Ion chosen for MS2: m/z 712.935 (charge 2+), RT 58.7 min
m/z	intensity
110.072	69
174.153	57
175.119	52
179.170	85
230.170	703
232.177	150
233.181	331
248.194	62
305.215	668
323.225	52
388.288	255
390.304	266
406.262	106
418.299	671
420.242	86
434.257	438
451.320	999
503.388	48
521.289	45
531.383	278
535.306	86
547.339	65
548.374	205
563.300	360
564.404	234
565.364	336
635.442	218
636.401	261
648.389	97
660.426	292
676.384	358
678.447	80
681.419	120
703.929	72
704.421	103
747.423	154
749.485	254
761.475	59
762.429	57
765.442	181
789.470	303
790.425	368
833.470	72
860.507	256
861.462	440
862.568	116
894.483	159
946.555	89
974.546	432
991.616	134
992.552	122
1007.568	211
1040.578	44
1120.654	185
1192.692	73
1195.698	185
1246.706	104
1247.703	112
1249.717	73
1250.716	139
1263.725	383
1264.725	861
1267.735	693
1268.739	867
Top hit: (+304.21)-LLEEANK(+304.21)
Match probability: 0.80
Other possibilities: (+304.21)-EELIANK(+304.21), 0.15
Fragment annotation (best match): 305.215 (tag ion); 390.304 (a1+); 418.299 (b1+); 451.320 (y1+); 503.388 (a2+); 531.383 (b2+); 565.364 (y2+); 636.401 (y3+); 660.426 (b3+); 703.929 (p-H2O++); 704.421 (p-NH3++); 761.475 (a4+); 765.442 (y4+); 789.470 (b4+); 860.507 (b5+); 894.483 (y5+); 946.555 (a6+); 974.546 (b6+); 1007.568 (y6+)

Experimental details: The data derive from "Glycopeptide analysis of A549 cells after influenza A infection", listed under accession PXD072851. Experimental condition: organism: Homo sapiens; influenza A virus; strain: A549; material: cells; fraction: F13. Digestion was done with trypsin. Fragmentation used: HCD.